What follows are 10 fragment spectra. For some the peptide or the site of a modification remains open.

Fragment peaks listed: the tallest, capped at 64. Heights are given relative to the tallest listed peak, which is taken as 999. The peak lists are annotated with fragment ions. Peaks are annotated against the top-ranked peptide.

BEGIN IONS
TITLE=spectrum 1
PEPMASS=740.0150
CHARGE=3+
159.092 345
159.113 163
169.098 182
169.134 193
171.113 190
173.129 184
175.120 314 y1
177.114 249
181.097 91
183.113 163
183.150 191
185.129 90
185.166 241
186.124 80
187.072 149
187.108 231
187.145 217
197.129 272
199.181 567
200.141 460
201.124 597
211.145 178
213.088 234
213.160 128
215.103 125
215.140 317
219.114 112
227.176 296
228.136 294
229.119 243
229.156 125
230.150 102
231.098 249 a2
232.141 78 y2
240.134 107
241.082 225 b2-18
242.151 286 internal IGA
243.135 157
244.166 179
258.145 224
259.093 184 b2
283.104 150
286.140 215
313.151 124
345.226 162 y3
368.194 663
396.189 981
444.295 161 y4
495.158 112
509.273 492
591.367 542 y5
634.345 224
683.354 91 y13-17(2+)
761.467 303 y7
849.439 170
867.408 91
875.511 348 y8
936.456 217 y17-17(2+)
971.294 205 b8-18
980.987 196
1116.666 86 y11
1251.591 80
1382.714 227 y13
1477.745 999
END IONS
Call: EEADEYVDIGALNGIFVLGR + a calcium ion in place of two protons (+37.947 Da) (site open) (confidence 0.90)
Measured neutral mass: 2217.023 Da

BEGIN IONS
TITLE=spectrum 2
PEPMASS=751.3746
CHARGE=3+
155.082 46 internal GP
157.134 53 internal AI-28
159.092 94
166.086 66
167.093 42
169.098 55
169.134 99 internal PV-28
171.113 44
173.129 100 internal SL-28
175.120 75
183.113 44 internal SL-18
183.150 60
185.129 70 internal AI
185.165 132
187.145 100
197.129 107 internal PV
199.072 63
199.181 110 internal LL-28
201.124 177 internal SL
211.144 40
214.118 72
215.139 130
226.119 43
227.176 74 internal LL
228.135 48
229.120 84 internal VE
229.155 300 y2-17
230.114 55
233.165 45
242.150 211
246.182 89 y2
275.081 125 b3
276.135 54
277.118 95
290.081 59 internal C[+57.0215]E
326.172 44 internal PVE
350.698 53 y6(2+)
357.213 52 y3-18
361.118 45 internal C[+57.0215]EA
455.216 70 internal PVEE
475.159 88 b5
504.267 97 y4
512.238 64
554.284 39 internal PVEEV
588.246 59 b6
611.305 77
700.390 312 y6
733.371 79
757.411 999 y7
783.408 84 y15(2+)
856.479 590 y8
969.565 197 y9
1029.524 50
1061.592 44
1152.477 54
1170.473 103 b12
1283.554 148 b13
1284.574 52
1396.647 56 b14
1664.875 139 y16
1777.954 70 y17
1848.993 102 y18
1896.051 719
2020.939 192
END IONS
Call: GGC[+57.0215]EAIVDTGTSLLVGPVEEVK and a sodium ion in place of a proton (+21.982 Da), position not fixed by the fragments (confidence 0.90)
Measured neutral mass: 2251.102 Da

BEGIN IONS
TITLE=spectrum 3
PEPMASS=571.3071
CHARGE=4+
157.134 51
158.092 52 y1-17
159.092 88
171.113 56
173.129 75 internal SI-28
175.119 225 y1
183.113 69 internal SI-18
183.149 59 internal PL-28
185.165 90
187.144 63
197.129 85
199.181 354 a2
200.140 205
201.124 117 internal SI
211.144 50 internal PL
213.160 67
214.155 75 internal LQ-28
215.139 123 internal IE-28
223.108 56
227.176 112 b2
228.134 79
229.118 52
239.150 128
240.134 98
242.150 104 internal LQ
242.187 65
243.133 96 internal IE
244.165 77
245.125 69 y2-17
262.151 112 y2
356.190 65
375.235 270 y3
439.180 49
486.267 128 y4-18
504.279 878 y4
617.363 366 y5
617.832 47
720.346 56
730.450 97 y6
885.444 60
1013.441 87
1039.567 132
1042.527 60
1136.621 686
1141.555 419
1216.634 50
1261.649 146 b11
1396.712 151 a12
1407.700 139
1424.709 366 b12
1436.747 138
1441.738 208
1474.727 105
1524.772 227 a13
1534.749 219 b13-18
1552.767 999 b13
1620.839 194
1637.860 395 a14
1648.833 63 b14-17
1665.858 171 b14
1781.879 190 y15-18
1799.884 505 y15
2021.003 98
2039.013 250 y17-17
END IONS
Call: LLQKPLDSQSIYQLIEISR + a calcium ion in place of two protons (+37.947 Da) (site open) (confidence 0.90)
Measured neutral mass: 2281.199 Da

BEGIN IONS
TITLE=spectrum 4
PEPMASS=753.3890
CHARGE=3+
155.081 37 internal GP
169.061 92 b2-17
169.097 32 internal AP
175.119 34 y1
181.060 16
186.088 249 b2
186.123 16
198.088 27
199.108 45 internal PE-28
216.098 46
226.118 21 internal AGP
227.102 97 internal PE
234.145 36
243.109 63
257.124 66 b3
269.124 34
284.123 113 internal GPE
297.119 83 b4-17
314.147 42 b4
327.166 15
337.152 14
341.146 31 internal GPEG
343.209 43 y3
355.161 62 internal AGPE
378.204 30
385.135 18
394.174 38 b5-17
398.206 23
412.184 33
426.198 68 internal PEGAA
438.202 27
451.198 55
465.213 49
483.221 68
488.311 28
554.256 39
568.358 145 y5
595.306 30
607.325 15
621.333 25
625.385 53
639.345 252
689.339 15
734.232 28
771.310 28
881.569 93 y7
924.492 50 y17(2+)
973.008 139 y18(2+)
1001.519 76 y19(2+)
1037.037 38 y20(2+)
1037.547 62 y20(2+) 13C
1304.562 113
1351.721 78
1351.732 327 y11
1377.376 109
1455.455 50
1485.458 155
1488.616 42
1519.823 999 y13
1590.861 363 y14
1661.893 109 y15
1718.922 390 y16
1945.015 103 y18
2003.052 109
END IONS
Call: GQAGPEGAAPAPEEDK[+57.0215]KPKPAR (confidence 0.35) or GQAGPEGAAPAPEEDKK[+57.0215]PKPAR (confidence 0.35)
The fragments leave the site open.
Measured neutral mass: 2257.145 Da

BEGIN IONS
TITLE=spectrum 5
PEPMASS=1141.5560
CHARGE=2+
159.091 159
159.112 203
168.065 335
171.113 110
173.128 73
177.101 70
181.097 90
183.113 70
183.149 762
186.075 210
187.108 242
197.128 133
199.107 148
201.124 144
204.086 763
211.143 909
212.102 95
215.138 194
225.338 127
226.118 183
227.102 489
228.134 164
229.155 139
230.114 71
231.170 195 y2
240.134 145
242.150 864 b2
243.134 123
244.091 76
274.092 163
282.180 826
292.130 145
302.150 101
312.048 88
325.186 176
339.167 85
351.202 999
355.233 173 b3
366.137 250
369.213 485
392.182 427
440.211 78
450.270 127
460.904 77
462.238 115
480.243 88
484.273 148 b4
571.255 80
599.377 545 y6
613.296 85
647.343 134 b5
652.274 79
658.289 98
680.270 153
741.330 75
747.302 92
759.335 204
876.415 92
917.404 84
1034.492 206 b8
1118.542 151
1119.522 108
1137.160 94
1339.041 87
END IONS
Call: LQLEYC[+57.0215]NLTATSC[+57.0215]EPLASVL (confidence 0.90)
Cleavages seen: 7 of 19
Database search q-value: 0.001
Measured neutral mass: 2281.097 Da

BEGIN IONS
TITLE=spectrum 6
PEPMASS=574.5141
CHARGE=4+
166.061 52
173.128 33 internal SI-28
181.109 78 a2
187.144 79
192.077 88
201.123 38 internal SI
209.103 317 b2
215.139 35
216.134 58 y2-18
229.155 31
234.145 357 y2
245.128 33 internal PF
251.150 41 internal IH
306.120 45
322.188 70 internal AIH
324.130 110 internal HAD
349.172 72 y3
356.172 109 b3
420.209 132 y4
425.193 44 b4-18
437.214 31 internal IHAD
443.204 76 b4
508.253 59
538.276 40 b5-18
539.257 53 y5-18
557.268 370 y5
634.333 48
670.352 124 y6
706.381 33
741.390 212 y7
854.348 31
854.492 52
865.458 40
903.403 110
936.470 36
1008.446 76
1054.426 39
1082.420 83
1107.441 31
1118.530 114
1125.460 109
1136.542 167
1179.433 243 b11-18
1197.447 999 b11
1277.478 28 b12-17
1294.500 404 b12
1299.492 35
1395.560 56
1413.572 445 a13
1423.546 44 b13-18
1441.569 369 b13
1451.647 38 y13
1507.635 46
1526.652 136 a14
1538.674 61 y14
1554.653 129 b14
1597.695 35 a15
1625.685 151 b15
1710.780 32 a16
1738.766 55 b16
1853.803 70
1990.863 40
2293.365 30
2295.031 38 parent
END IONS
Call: AHFSISNSAEDPFIAIHADSK with a calcium ion in place of two protons (+37.947 Da); the site is not settled (confidence 0.90)
Measured neutral mass: 2294.027 Da

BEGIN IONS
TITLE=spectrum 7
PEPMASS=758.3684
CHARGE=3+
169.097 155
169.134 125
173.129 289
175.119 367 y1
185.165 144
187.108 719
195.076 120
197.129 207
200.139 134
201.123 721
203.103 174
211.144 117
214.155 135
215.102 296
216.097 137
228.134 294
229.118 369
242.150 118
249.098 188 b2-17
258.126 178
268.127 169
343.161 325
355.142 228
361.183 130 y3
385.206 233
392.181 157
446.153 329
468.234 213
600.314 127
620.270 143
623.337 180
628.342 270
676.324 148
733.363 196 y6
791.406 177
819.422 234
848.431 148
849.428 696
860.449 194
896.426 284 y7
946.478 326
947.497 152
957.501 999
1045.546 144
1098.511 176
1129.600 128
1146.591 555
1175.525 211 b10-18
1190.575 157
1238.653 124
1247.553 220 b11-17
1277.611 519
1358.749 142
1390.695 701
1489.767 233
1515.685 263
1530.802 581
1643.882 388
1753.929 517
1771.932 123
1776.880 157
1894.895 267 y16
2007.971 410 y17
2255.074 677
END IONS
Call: QHLC[+57.0215]GPHLVEALYLVC[+57.0215]GER, carrying a sodium ion in place of a proton (+21.982 Da) at an undetermined site (confidence 0.40)
Measured neutral mass: 2272.083 Da

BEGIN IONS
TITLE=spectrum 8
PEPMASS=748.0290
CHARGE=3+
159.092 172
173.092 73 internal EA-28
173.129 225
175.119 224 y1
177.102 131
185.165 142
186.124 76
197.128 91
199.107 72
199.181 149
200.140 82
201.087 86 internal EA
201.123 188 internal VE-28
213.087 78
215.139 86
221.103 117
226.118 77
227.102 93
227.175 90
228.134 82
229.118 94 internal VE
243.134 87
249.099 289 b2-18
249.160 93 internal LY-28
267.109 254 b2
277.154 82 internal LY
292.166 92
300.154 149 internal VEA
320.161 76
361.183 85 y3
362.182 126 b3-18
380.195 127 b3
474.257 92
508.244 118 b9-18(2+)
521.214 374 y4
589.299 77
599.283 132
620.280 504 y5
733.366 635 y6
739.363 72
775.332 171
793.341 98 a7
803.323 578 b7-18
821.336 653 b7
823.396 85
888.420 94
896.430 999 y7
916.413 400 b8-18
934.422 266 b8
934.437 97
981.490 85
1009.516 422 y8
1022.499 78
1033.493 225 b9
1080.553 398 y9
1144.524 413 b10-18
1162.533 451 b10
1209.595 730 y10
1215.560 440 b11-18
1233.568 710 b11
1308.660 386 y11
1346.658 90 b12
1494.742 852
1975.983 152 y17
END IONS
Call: Q[+0.9840]HLC[+57.0215]GSHLVEALYLVC[+57.0215]GER (confidence 0.99)
Cleavages seen: 13 of 18
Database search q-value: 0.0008
Measured neutral mass: 2241.065 Da

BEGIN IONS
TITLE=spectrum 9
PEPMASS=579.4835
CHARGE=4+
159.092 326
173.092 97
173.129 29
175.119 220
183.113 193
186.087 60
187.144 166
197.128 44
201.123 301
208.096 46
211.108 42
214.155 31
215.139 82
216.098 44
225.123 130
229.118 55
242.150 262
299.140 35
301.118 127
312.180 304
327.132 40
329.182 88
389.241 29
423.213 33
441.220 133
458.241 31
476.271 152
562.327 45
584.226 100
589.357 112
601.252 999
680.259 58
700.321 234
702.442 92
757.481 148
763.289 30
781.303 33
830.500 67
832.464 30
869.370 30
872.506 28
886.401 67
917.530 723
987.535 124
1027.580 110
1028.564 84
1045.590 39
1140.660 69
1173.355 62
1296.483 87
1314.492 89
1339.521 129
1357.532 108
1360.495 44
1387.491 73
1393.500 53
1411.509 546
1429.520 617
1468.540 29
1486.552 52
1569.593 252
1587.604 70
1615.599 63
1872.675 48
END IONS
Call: unknown
Measured neutral mass: 2313.905 Da

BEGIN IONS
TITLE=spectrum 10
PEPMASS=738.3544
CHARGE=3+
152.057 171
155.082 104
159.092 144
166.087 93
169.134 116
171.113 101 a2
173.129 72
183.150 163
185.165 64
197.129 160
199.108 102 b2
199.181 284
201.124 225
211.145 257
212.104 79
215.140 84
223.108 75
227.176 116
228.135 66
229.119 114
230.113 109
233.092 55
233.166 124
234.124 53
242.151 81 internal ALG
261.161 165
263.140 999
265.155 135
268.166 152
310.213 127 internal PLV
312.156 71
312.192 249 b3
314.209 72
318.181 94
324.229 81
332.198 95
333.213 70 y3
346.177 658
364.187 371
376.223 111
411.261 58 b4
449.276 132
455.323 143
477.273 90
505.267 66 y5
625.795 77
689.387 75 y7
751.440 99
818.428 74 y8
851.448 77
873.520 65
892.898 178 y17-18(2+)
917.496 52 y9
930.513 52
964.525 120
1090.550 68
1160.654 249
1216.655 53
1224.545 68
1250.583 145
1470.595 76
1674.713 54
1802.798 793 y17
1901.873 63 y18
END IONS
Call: TPLVPGFEC[+57.0215]SGIVEALGDSVK with a calcium ion in place of two protons (+37.947 Da); the site is not settled (confidence 0.40)
Measured neutral mass: 2212.041 Da

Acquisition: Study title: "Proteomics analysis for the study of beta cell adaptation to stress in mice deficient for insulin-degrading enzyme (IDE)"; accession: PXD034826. Derived from Mus musculus. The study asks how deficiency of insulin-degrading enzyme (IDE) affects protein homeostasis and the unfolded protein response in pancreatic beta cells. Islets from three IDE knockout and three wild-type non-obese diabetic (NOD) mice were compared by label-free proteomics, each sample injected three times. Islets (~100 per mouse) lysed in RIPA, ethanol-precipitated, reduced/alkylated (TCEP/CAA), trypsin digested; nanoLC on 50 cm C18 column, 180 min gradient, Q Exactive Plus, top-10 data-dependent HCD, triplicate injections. Cleavage enzyme: trypsin. Fragment peaks have been charge-reduced to 1+ wherever their charge could be determined.